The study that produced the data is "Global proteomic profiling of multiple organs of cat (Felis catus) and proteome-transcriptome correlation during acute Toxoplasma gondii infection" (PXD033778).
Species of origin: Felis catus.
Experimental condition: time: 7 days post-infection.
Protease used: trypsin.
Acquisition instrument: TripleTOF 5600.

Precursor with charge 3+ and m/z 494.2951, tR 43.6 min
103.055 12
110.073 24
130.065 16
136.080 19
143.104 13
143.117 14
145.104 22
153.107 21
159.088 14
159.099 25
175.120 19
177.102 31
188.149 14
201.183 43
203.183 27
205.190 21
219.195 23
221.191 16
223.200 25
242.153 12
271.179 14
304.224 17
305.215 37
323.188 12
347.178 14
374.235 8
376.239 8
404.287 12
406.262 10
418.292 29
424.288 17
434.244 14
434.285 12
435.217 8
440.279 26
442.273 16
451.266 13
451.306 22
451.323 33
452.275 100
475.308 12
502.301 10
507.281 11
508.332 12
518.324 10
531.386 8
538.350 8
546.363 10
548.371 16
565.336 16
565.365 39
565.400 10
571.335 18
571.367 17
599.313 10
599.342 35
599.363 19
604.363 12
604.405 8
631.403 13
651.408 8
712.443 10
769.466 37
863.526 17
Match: (+304.21)-FFIGFGGK(+304.21) (0.99)
Monoisotopic mass: 1479.8699 Da | Cleavages seen: 7 of 7 | From protein: Ribokinase (RBKS, A0ABI7X180) | Taxon: Felis catus | Observed mass: 1479.863 Da
Fragment annotation:
  451.323 y(1)
  508.332 y(2)
  565.365 y(3)
  452.275 b(1)
  599.342 b(2)
  712.443 b(3)
  769.466 b(4)
  434.285 y(1)-17
  424.288 a(1)
  571.367 a(2)
  305.215 tag ion